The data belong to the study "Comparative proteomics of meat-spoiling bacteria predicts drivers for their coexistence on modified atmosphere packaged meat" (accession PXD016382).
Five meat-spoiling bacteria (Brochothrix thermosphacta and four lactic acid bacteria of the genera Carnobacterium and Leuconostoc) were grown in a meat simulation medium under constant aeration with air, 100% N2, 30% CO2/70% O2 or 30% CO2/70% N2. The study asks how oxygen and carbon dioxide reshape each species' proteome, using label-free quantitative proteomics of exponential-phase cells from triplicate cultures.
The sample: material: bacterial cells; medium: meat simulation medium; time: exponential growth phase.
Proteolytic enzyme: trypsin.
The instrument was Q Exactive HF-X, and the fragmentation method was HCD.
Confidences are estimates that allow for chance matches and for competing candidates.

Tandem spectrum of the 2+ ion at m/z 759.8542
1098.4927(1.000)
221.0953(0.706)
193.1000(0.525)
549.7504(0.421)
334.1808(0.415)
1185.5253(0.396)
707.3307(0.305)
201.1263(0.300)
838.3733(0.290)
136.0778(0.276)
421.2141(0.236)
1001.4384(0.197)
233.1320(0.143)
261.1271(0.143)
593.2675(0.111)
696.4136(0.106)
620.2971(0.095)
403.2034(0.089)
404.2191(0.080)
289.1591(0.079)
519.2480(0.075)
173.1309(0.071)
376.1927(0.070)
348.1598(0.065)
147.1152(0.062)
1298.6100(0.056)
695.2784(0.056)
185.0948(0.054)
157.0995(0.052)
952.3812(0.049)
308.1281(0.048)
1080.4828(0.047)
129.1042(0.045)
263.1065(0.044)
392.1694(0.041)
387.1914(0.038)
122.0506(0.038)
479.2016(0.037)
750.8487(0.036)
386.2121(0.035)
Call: GYLSPYMSTDQEK, 0.99
Chemical formula: C66H99N15O24S
Calculated mass: 1517.6708 Da
Bonds covered: 10 of 12
Measured neutral mass: 1517.694 Da
Labelled peaks:
1098.4927(1.000) "y9+"
221.0953(0.706) "b2+"
193.1000(0.525) "a2+"
549.7504(0.421) "y9++"
334.1808(0.415) "b3+"
1185.5253(0.396) "y10+"
707.3307(0.305) "y6+"
201.1263(0.300) "internal-LS"
838.3733(0.290) "y7+"
136.0778(0.276) "Imm-Y"
421.2141(0.236) "b4+"
1001.4384(0.197) "y8+"
233.1320(0.143) "internal-PY-CO"
261.1271(0.143) "internal-PY"
593.2675(0.111) "y10++"
696.4136(0.106) "unknown"
620.2971(0.095) "y5+"
403.2034(0.089) "b4-H2O+"
404.2191(0.080) "y3+"
289.1591(0.079) "unknown"
519.2480(0.075) "y4+"
173.1309(0.071) "internal-LS-CO"
376.1927(0.070) "unknown"
348.1598(0.065) "internal-SPY"
147.1152(0.062) "y1+"
1298.6100(0.056) "y11+"
695.2784(0.056) "internal-PYMSTD"
185.0948(0.054) "internal-SP"
157.0995(0.052) "internal-SP-CO"
952.3812(0.049) "unknown"
308.1281(0.048) "unknown"
1080.4828(0.047) "y9-H2O+"
129.1042(0.045) "y1-H2O+"
263.1065(0.044) "unknown"
392.1694(0.041) "internal-PYM"
387.1914(0.038) "y3-NH3+"
122.0506(0.038) "unknown"
479.2016(0.037) "internal-SPYM"
750.8487(0.036) "parent-H2O++"
386.2121(0.035) "y3-H2O+"